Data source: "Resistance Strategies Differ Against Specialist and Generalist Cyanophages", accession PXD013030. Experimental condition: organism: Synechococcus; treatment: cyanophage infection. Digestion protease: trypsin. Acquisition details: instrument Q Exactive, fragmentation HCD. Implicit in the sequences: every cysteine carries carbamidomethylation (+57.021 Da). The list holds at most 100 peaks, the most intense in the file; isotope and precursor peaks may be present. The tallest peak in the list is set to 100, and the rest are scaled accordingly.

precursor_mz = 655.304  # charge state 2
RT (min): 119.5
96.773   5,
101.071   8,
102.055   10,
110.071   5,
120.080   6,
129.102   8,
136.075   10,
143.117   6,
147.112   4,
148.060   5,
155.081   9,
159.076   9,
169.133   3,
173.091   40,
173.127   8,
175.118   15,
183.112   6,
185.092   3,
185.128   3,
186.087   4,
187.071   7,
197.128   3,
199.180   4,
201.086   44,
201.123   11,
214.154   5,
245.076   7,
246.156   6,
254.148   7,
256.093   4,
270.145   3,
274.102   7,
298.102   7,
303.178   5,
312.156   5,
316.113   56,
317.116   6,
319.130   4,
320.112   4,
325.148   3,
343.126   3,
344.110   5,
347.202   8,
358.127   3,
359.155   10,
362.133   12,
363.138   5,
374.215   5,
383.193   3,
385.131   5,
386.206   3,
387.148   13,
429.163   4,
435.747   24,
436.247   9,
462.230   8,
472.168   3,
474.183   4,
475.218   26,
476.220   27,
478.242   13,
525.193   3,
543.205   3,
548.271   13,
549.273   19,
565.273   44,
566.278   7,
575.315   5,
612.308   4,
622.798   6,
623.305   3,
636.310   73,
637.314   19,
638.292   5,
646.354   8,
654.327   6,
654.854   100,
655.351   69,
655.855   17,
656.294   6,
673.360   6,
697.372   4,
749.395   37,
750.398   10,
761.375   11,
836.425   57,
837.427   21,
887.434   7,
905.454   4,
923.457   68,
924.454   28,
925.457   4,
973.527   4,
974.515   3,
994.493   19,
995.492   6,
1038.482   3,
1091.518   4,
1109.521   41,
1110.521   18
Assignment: AEDASSLASMTAR (0.99)
Molecular formula: C51H88N16O22S
Intensity explained: 58%
Observed mass: 1308.593 Da
Order taken from the database: A1-E2
Fragment annotation:
- 175.118: y1 +R
- 246.156: y2 +A
- 347.202: y3 +T
- 478.242: y4 +M
- 565.273: y5 +S
- 636.310: y6 +A
- 749.395: y7 +L
- 836.425: y8 +S
- 923.457: y9 +S
- 462.230: y9 2+
- 994.493: y10 +A
- 1109.521: y11 +D
- 201.086: b2 +AE
- 316.113: b3 +D
- 387.148: b4 +A
- 474.183: b5 +S
- 905.454: y9-H2O
- 1091.518: y11-H2O
- 298.102: b3-H2O
- 543.205: b6-H2O
- 173.091: a2
- 359.155: a4
- 159.076: int AS
- 173.127: int SL-CO
- 183.112: int SL-H2O
- 185.128: int LA
- 187.071: int DA
- 201.123: int SL
- 245.076: int ED
- 256.093: int DAS-H2O
- 274.102: int DAS
- 102.055: E immonium
- 317.116: b3 13C
- 566.278: y5 13C
- 637.314: y6 13C
- 750.398: y7 13C
- 837.427: y8 13C
- 924.454: y9 13C
- 925.457: y9 13C2
- 995.492: y10 13C
- 1110.521: y11 13C